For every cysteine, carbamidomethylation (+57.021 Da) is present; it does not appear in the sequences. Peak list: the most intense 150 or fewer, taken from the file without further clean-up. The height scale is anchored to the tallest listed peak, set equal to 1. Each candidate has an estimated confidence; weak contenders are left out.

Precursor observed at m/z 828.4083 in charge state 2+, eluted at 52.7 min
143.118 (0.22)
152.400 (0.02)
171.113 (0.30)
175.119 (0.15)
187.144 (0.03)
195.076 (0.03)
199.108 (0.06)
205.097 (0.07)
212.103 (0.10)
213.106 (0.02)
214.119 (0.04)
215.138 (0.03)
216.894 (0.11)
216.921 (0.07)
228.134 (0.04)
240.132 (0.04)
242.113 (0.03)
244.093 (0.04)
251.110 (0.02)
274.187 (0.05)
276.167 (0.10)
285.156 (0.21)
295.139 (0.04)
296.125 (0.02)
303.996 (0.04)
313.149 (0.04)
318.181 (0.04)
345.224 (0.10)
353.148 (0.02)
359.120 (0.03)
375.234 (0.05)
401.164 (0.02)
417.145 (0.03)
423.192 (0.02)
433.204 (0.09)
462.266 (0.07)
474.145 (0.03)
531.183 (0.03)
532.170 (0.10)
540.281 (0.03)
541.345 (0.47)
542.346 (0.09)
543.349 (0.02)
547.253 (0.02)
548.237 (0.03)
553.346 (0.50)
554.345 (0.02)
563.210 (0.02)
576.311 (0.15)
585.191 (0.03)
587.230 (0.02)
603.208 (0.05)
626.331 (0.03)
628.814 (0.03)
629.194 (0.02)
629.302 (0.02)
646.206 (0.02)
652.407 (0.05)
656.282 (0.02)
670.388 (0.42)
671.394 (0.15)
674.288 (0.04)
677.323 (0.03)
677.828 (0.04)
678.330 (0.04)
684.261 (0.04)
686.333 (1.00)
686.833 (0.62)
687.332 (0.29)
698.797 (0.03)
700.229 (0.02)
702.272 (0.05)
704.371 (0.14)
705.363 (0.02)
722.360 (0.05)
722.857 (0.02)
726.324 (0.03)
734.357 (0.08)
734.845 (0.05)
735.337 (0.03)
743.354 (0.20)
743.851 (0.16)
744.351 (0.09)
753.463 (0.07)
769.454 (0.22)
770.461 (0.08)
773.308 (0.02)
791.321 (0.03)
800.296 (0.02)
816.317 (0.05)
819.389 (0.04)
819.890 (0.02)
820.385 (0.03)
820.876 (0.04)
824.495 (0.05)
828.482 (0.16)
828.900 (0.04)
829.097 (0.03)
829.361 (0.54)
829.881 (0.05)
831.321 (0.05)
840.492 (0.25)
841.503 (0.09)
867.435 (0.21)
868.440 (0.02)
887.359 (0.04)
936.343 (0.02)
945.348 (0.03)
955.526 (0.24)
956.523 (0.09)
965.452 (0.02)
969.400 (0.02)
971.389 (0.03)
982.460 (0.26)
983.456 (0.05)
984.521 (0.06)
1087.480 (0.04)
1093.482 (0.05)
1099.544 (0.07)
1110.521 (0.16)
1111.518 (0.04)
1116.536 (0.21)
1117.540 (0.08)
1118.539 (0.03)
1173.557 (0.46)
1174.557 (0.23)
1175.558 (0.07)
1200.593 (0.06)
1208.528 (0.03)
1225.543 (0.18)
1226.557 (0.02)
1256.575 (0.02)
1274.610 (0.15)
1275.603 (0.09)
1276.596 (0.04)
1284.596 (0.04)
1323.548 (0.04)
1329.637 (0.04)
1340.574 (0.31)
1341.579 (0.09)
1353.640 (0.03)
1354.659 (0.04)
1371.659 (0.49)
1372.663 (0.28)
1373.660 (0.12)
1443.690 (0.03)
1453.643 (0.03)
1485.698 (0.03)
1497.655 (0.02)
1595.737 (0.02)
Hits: no reliable match
Measured neutral mass: 1654.802 Da

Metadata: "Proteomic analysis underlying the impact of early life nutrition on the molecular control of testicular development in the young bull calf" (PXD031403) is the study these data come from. Sample origin: Bos taurus. Sample conditions: material: testes parenchyma. Proteins were digested with trypsin. Spectra were recorded on Q Exactive using HCD fragmentation.